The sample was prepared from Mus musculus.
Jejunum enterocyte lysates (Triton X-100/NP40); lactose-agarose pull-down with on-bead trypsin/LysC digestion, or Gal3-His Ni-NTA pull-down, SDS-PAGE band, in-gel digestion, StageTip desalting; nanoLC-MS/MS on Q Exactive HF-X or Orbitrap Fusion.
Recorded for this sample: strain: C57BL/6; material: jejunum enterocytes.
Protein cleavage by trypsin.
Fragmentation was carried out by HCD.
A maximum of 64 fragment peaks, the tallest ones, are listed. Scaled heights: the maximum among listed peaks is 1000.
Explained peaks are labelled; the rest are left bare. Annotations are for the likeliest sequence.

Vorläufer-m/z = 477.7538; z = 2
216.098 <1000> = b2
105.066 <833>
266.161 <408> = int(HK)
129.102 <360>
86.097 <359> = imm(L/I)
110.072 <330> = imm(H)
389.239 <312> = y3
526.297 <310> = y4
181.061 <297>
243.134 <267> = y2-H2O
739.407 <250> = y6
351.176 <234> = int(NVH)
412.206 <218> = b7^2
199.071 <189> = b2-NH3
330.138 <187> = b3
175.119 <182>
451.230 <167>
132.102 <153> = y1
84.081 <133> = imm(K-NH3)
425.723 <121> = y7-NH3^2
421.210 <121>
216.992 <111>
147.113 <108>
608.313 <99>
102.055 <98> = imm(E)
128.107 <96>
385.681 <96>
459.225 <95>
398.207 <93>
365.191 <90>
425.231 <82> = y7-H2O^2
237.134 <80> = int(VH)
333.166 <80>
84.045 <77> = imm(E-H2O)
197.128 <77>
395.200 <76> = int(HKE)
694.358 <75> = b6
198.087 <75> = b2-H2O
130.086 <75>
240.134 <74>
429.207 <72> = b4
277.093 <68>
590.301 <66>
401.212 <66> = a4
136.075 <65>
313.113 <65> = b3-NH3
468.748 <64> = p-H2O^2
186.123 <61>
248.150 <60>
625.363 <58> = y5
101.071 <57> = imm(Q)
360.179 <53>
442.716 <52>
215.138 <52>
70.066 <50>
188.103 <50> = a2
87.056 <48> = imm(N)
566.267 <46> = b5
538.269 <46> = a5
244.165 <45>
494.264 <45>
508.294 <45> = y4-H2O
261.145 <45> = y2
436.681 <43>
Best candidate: SQNVHKEL
How sure: 99%
Mods: none
Calculated mass: 953.4930 Da
Share of listed intensity explained: 61%
Bonds covered: 6 of 7
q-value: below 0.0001